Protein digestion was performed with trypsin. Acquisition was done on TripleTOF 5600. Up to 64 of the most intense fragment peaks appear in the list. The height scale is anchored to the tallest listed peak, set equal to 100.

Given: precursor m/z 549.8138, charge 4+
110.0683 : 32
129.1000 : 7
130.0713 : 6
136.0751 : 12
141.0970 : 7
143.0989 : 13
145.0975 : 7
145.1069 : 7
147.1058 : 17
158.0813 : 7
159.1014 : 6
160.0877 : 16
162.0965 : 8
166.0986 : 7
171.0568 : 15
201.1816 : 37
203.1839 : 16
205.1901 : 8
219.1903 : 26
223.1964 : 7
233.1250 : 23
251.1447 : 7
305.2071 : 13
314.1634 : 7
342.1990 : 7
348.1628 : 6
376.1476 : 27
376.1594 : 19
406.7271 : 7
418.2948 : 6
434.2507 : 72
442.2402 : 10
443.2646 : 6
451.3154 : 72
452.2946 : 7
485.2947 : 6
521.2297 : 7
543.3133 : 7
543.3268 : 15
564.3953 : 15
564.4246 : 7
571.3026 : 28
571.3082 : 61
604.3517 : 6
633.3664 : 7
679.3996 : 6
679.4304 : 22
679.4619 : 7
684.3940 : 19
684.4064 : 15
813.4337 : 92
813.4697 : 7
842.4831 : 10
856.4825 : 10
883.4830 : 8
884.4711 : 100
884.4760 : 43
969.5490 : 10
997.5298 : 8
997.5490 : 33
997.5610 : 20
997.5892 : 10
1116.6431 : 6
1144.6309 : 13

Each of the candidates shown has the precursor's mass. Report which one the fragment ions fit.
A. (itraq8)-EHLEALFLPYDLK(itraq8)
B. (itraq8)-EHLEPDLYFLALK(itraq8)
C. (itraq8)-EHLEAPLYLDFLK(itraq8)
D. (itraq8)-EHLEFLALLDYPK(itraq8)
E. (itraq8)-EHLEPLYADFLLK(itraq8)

Option A: (itraq8)-EHLEALFLPYDLK(itraq8). Compare the matched b and y ions: 12 for A, 7 for B, 8 for C, 7 for D and 7 for E.

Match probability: 99%
Explained peaks: 813.4337 -> b(4), 434.2507 -> b(1), 451.3154 -> y(1), 571.3082 -> b(2), 884.4760 -> b(5), 110.0683 -> imm. H, 376.1476 -> int(PYD), 679.4304 -> y(3), 997.5610 -> b(6), 684.3940 -> b(3), 564.3953 -> y(2), 1144.6309 -> b(7), 136.0751 -> imm. Y, 842.4831 -> y(4), 856.4825 -> a(5), 543.3133 -> a(2), 813.4697 -> y(11)²⁺